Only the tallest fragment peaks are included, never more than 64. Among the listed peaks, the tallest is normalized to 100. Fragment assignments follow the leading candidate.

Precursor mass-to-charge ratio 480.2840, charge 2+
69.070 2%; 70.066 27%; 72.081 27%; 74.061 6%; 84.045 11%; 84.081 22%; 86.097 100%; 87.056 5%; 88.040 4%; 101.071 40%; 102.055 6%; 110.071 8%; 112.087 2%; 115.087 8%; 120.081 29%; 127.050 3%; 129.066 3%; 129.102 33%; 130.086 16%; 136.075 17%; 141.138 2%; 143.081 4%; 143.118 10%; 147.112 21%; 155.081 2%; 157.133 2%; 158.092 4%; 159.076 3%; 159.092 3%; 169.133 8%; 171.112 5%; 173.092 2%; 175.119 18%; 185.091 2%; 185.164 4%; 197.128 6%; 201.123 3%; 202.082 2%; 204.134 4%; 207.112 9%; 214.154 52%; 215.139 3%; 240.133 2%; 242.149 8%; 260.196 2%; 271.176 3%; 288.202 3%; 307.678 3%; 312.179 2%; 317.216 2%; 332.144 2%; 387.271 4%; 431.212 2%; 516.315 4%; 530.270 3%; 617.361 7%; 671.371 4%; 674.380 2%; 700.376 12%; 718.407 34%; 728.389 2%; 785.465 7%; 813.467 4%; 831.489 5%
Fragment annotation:
147.112	y1
260.196	y2
317.216	y3
530.270	b4
700.376	b6
813.467	b7
129.102	y1-18
130.086	y1-17
785.465	a7
70.066	imm. P
84.045	imm. E-18
84.081	imm. K-17
86.097	imm. L/I
102.055	imm. E
112.087	imm. R-17
120.081	imm. F
Call: RPEFLGIK
P(correct): 0.30
Alternative assignments: TLQSELLR (0.10)
More than one sequence is compatible with the scan.
Measured neutral mass: 958.553 Da

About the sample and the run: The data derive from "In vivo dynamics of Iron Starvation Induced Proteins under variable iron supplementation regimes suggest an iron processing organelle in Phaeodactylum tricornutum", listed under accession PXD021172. Sample organism: Phaeodactylum tricornutum. The sample: material: cells. Enzyme used for proteolysis: trypsin. Note that the instrument was Q Exactive Plus.